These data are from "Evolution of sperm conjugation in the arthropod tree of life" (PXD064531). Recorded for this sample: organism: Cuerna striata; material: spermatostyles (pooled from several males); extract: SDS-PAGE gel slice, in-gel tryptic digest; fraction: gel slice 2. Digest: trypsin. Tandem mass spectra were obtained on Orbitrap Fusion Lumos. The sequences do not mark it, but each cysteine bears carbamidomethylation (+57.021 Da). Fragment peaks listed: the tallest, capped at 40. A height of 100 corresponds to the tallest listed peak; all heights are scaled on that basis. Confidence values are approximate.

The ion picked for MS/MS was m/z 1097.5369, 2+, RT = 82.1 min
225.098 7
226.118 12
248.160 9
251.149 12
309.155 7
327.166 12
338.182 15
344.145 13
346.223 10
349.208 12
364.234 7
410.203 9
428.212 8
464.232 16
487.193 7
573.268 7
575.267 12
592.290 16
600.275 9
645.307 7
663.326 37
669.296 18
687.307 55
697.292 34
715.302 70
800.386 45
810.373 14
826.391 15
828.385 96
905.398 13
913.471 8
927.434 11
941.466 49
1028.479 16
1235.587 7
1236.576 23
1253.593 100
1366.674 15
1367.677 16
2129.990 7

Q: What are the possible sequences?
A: LDDFSHLIPQTTYAQDTTK - 99%

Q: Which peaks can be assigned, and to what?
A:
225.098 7 int. SH
226.118 12 int. PQ
248.160 9 y2
251.149 12 int. HL
309.155 7 int. PQT-H2O
327.166 12 int. PQT
338.182 15 int. SHL
344.145 13 b3
346.223 10 n/a
349.208 12 y3
364.234 7 int. HLI
410.203 9 n/a
428.212 8 int. PQTT
464.232 16 y4
487.193 7 int. DFSH
573.268 7 n/a
575.267 12 y5-NH3
592.290 16 y5
600.275 9 n/a
645.307 7 n/a
663.326 37 y6
669.296 18 n/a
687.307 55 a6
697.292 34 b6-H2O
715.302 70 b6
800.386 45 a7
810.373 14 b7-H2O
826.391 15 y7
828.385 96 b7
905.398 13 n/a
913.471 8 a8
927.434 11 y8
941.466 49 b8
1028.479 16 y9
1235.587 7 y11-H2O
1236.576 23 y11-NH3
1253.593 100 y11
1366.674 15 y12
1367.677 16 y12+i
2129.990 7 n/a

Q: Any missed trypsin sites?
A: No.